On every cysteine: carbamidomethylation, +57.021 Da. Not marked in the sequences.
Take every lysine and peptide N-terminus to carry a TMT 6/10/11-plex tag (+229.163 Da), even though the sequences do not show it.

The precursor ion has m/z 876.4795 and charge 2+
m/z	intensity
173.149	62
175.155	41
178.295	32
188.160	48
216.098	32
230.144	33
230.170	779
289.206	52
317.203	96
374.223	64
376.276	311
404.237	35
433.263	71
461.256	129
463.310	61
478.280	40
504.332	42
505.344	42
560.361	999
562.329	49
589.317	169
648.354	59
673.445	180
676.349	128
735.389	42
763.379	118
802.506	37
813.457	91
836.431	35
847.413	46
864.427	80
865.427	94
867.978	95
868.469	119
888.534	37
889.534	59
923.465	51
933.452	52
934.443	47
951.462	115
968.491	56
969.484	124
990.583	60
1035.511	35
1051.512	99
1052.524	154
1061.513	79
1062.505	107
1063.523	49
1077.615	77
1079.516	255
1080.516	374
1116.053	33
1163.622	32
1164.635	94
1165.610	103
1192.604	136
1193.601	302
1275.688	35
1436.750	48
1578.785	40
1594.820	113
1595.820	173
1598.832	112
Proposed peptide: SGSQSSTSQLPSK
Probability: 99%
PTMs: only the fixed ones; Formula: C67[13C]8H128N18[15N]2O27; Precursor error: -1.3 ppm; Matched intensity: 58%; Backbone bonds with an ion: 12 of 12; Precursor neutral mass: 1750.944 Da; Residues whose order the peaks leave open: none
Explained peaks: y1 (376.276) | y2 (463.310) | y3 (560.361) | y4 (673.445) | y6 (888.534) | b1 (317.203) | b2 (374.223) | b3 (461.256) | b4 (589.317) | b5 (676.349) | b6 (763.379) | b7 (864.427) | b8 (951.462) | b9 (1079.516) | b10 (1192.604) | b8-H2O (933.452) | b8-NH3 (934.443) | b9-H2O (1061.513) | a1 (289.206) | a3 (433.263) | a5 (648.354) | a6 (735.389) | a7 (836.431) | a8 (923.465) | precursor-NH3++ (867.978) | int SQ (216.098) | whole tag (230.170)

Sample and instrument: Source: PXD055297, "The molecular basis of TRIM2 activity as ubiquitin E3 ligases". The study's record names Homo sapiens and Mus musculus. The sample: method: TMT isobaric labelling, high pH reversed-phase fractionation, nanoLC-MS/MS DDA; fraction: fraction 10. The digestion used trypsin. Peptides were fragmented with HCD.